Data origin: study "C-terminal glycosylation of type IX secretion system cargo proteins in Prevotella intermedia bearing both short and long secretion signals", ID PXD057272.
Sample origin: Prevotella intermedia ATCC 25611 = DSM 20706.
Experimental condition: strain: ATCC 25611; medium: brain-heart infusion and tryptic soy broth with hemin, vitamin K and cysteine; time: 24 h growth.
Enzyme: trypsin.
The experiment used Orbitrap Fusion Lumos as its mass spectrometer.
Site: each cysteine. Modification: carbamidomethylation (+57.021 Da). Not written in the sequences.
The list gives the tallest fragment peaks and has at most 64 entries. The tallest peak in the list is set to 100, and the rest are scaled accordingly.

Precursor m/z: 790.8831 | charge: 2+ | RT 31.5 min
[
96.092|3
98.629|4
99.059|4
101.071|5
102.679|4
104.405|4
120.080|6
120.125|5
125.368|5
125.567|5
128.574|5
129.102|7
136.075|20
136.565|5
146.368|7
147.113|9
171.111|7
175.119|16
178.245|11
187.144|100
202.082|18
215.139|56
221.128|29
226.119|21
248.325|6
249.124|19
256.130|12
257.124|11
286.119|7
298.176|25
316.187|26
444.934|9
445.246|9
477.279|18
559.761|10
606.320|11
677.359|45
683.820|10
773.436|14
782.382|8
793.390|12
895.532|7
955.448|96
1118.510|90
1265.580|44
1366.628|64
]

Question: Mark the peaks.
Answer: 175.119 y1; 477.279 y4; 606.320 y5; 677.359 y6; 955.448 y8; 1118.510 y9; 559.761 y9^2+; 1265.580 y10; 1366.628 y11; 683.820 y11^2+; 215.139 b2; 316.187 b3; 298.176 b3-H2O; 445.246 b4-H2O; 187.144 a2; 221.128 int. TF-CO; 249.124 int. TF; 120.080 F immonium; 136.075 Y immonium

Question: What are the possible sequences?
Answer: TITFYYDAEKSSR - 0.99

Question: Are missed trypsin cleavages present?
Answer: n = 1; after K10.